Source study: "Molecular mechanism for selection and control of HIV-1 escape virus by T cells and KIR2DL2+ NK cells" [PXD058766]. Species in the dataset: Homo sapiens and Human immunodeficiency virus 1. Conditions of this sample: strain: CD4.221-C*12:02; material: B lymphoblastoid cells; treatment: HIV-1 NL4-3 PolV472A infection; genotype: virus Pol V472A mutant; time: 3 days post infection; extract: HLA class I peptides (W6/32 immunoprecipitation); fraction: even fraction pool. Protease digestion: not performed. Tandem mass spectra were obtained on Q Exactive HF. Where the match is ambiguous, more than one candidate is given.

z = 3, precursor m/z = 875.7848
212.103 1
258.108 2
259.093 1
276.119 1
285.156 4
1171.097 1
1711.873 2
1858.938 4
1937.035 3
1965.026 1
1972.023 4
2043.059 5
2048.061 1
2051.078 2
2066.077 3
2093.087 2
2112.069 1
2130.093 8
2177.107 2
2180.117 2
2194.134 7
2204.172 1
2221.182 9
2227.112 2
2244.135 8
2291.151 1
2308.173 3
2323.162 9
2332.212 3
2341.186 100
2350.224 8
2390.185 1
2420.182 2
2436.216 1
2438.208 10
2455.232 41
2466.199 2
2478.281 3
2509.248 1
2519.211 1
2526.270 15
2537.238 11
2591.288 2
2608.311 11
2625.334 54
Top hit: VANPNSAIFGGARPREEVVQKEQE (99%)
Chemical formula: C112H181N35O38
Theoretical neutral mass: 2624.3307 Da
Backbone bonds with an ion: 14 of 23
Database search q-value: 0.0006
Species: Homo sapiens
Precursor neutral mass: 2624.333 Da
Peaks accounted for: 212.103 int NP | 258.108 y2-H2O | 259.093 y2-NH3 | 276.119 y2 | 285.156 b3 | 1171.097 y21 2+ | 1711.873 y15 | 1858.938 y16 | 1937.035 a19 | 1965.026 b19 | 1972.023 y17 | 2043.059 y18 | 2093.087 b20 | 2112.069 y19-H2O | 2130.093 y19 | 2204.172 b21-NH3 | 2221.182 b21 | 2227.112 y20-NH3 | 2244.135 y20 | 2323.162 y21-H2O | 2332.212 b22-H2O | 2341.186 y21 | 2350.224 b22 | 2438.208 y22-NH3 | 2455.232 y22 | 2478.281 b23 | 2509.248 y23-NH3 | 2526.270 y23 | 2625.334 prec